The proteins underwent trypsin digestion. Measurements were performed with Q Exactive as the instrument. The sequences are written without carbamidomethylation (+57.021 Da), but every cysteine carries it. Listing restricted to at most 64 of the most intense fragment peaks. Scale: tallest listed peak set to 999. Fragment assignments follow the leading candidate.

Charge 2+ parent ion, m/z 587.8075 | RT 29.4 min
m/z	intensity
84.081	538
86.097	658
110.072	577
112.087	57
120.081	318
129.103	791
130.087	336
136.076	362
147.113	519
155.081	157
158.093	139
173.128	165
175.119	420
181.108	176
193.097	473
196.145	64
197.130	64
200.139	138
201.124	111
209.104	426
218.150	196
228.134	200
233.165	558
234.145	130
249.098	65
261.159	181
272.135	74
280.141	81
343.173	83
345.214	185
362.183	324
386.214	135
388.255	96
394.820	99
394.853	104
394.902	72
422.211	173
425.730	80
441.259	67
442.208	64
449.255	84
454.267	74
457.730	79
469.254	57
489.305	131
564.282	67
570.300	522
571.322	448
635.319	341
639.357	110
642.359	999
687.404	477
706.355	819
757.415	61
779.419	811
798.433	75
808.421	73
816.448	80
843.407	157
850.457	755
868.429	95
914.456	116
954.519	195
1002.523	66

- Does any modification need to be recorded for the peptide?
  Yes, report oxidation on M8.

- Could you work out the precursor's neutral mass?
  1173.600 Da, obtained as 2 × (m/z − 1.00728).

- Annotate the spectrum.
  175.12 y1 | 564.28 y4 | 635.32 y5 | 706.36 y6 | 843.41 y7 | 422.21 y7^2+ | 914.46 y8 | 457.73 y8^2+ | 261.16 b2 | 469.25 b4 | 158.09 y1-NH3 | 571.32 y5-CH4SO | 642.36 y6-CH4SO | 779.42 y7-CH4SO | 850.46 y8-CH4SO | 425.73 y8-CH4SO^2+ | 233.17 a2 | 441.26 a4 | 280.14 int AHA | 86.10 immonium L/I | 110.07 immonium H | 112.09 immonium R-NH3 | 120.08 immonium F

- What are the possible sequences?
  FIAHAAEM(ox)LR - 0.99

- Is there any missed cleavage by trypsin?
  No, none.

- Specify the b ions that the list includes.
  b2 and b4.

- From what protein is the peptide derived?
  SpoIIE family protein phosphatase (FUT82_07455, A0A0B7GYD6, Treponema phagedenis), residues 129 to 138.

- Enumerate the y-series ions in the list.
  y1, y4, y5, y6, y7 and y8.